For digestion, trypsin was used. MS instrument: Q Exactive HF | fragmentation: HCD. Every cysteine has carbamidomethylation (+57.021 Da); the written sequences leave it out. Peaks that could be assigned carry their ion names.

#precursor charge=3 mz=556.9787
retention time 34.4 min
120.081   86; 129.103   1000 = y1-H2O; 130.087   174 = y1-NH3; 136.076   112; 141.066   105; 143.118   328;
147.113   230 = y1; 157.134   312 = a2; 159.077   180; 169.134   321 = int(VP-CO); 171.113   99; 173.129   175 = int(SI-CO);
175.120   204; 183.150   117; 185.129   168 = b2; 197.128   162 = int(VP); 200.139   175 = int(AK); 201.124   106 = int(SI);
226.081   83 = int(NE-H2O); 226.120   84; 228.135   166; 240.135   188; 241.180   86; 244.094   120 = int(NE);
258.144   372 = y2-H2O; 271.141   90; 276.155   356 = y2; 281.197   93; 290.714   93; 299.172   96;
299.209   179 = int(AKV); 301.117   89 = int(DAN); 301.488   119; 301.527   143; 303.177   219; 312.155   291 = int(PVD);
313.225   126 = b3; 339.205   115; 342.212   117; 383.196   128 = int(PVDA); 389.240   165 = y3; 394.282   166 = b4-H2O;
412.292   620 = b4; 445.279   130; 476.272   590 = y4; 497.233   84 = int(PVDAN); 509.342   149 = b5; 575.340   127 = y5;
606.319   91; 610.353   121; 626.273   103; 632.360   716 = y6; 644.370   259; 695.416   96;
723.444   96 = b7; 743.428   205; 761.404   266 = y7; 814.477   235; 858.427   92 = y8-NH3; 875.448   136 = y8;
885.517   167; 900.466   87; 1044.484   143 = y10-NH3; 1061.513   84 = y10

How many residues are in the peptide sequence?
16 residues.

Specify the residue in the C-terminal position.
K = lysine.

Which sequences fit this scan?
LAKVPVDANEGVSIEK
P(correct): 0.99
Probably mixed in: AGVAAVAQLGGAK/2 at m/z 556.83, with 228.135 [b3], 299.172 [b4], 445.279 [y5], 644.370 [y7], 814.477 [y9], 885.517 [y10]